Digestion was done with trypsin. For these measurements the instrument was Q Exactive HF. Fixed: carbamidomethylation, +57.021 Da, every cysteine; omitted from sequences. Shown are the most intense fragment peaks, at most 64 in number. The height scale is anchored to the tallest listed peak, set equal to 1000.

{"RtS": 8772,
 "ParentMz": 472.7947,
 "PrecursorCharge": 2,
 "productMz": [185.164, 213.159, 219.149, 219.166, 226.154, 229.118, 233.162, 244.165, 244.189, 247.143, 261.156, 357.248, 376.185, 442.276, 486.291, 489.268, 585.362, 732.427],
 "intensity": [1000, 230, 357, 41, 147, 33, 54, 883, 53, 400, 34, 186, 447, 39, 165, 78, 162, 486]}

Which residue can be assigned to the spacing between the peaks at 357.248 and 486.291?
For a gap of 129.043, the match is glutamate (E), with residue mass 129.043.

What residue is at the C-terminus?
Lysine, written K.

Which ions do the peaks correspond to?
185.16 = a2; 213.16 = b2; 219.15 = int(VF-CO); 226.15 = y2-H2O; 229.12 = int(VE); 244.17 = y2; 247.14 = int(VF); 357.25 = y3; 376.19 = int(FVE); 486.29 = y4; 489.27 = int(FVEL); 585.36 = y5; 732.43 = y6

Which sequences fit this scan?
1) LVFVELPK (confidence 99%)

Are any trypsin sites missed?
There are none.

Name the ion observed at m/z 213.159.
Ion: b2. m/z: 213.159. Corresponds to the first 2 residues (LV), charge 1+.

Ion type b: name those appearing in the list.
b2.